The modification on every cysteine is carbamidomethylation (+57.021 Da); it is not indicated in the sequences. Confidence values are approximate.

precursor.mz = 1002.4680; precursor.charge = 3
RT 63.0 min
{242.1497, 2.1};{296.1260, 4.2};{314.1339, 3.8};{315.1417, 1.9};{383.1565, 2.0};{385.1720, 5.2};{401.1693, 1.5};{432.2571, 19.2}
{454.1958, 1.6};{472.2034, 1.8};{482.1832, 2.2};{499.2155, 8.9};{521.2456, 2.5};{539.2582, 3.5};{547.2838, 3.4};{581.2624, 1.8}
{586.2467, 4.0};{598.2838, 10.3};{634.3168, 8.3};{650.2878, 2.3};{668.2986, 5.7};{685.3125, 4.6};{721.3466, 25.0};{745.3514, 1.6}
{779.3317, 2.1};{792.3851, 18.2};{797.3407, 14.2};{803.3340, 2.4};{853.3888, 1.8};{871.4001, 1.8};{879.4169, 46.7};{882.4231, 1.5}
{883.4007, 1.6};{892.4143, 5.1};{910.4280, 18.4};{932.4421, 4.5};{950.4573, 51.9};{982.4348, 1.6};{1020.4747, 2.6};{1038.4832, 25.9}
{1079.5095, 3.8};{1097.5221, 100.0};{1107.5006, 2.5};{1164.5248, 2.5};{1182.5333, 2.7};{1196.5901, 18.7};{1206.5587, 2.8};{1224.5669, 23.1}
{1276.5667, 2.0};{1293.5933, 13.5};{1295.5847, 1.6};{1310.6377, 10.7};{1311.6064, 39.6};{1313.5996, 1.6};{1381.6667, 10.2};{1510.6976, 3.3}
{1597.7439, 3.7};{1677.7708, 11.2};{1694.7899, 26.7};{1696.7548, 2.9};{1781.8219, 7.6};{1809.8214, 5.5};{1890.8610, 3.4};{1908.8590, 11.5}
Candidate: GHTGSVEEIQWSPSEANVFASASSDGTVR
P(correct): 0.98
Chemical formula: C127H193N37O48
Monoisotopic mass: 3004.3799 Da
Precursor error: +0.8 ppm
Matched intensity: 93%
Bond coverage: 20 of 28
Protein match: Glutamate-rich WD repeat-containing protein 1 (SMACR_07858, A0A8S8ZCW4)
Protein positions: 303-331
Species: Sordaria macrospora
Neutral mass: 3004.382 Da
Order taken from the database: G1-V6, G26-R29
Interpreted peaks:
internal-IQ 242.1497
internal-PSE-H2O 296.1260
internal-PSE 314.1339
internal-PSEA 385.1720
internal-SPSE 401.1693
y4 432.2571
internal-PSEAN 499.2155
b6-H2O 521.2456
b6 539.2582
y5 547.2838
internal-PSEANV 598.2838
y6 634.3168
b7-H2O 650.2878
b7 668.2986
y7 721.3466
b8-H2O 779.3317
y8 792.3851
b8 797.3407
y9 879.4169
y18-H2O^2 882.4231
b9-H2O 892.4143
b9 910.4280
y10-H2O 932.4421
y10 950.4573
b10-H2O 1020.4747
b10 1038.4832
y11-H2O 1079.5095
y11 1097.5221
b21^2 1107.5006
y12 1196.5901
b11-H2O 1206.5587
b11 1224.5669
b12-H2O 1293.5933
y13 1310.6377
b12 1311.6064
y14 1381.6667
y15 1510.6976
y16 1597.7439
b16-H2O 1677.7708
y17 1694.7899
y18 1781.8219
b17 1809.8214
b18-H2O 1890.8610
b18 1908.8590

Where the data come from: In terms of species, the sample is from Sordaria macrospora. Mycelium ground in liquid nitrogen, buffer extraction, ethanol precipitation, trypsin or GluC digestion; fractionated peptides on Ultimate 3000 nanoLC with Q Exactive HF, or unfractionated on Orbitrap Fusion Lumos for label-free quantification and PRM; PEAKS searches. The sample: strain: R19027 (wild type); genotype: wild type; genome: PRJNA391581; material: mycelium; time: 7 days; medium: BMM liquid medium; method: trypsin digestion, pH 8. Protease used: trypsin.